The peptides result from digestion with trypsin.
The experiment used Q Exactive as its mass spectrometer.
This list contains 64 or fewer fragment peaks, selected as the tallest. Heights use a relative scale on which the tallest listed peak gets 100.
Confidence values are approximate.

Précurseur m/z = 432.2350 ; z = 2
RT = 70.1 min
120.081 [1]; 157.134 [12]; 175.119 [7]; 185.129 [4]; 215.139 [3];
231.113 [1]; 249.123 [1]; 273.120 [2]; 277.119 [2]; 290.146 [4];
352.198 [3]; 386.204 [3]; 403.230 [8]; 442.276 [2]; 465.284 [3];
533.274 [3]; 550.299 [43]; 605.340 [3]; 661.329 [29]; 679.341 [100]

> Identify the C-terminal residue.
It is arginine (R).

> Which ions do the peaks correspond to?
mz,ion
120.081,imm F
157.134,a2
175.119,y1
185.129,b2
249.123,EF-CO internal
273.120,y2-NH3
277.119,EF internal
290.146,y2
386.204,y3-NH3
403.230,y3
533.274,y4-NH3
550.299,y4
661.329,y5-H2O
679.341,y5

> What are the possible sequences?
{"ALEFLDR": 0.99}

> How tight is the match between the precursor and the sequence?
Using the theoretical m/z of 432.2347, one obtains an error of +0.7 ppm.

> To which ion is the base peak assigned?
m/z 679.341 is due to y5, that is, the last 5 residues (EFLDR), charge 1+.

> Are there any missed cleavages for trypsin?
Count: 0.

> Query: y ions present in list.
y1, y2, y3, y4 and y5.